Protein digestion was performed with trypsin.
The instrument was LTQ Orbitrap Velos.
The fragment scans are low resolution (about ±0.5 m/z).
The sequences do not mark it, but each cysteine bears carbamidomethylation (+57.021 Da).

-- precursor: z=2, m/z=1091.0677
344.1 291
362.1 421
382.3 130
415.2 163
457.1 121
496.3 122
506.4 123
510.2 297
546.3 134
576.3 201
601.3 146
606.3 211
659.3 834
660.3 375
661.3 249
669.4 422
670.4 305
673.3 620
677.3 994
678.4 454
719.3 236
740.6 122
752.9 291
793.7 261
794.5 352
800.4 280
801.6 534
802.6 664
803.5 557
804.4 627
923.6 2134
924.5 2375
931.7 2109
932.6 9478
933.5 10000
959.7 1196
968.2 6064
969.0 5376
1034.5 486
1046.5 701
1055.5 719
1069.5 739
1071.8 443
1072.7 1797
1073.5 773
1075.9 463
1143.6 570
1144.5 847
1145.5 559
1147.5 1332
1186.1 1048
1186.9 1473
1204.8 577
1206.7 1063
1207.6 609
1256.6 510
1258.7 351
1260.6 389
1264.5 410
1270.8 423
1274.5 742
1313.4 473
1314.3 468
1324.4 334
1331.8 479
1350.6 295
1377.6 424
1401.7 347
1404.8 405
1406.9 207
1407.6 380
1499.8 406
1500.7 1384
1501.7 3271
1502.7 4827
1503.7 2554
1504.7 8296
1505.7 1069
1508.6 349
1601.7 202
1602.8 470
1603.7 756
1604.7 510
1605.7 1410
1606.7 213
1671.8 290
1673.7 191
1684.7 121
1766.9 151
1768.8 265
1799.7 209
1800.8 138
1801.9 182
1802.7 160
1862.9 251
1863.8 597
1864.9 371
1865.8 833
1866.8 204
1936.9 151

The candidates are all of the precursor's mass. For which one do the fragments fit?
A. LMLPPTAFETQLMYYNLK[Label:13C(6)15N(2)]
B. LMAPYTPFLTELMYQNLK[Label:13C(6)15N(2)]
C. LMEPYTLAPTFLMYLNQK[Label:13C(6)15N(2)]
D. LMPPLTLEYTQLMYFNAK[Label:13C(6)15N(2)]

The peptide is LMAPYTPFLTELMYQNLK[Label:13C(6)15N(2)] (B).

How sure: 0.99
Peak assignments:
mz,ion
933.5,y15++
1504.7,y12
924.5,y15-H2O++
1605.7,y13
1147.5,y9
1505.7,y12 isotope
677.3,b6
659.3,b6-H2O
1865.8,y15
1046.5,y8
804.4,y6
673.3,y5
678.4,b6 isotope
1377.6,b12
1264.5,b11
1260.6,y10
1407.6,y11
660.3,b6-H2O isotope
1508.6,b13
510.2,y4
752.9,y12++
1671.8,b14
1768.8,y14
1606.7,y13 isotope
1799.7,b15
1866.8,y15 isotope
576.3,b5
1936.9,y16
1800.8,b15 isotope